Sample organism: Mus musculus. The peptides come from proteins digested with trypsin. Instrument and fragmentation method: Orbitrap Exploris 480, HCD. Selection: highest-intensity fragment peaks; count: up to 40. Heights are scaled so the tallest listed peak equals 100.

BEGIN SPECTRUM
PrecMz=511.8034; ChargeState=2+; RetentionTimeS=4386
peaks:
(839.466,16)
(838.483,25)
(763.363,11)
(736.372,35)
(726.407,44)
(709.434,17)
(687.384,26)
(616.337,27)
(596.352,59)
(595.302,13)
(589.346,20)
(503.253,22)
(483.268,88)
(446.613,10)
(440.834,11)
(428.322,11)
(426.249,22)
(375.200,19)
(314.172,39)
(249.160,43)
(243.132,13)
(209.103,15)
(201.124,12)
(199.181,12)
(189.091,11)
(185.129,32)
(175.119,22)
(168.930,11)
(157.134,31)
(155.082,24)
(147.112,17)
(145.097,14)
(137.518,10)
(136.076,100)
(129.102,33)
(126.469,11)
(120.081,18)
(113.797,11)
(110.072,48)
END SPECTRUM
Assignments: 483.268 is y5, 596.352 is y6, 314.172 is b3, 185.129 is b2, 157.134 is a2, 838.483 is y8, 426.249 is y4, 175.119 is y1, 709.434 is y7
Candidates, best first:
#1 LAELLGPPGR (confidence 99%)
Modified residues: none
Molecular formula: C46H79N13O13
Precursor error: +0.2 ppm
Bond coverage: 6 of 9
Protein match: UMP-CMP kinase 2, mitochondrial (Cmpk2, Q3U5Q7)
Taxon: Mus musculus
Observed mass: 1021.592 Da
Stretches of unproven order: L1-A2, P7-G9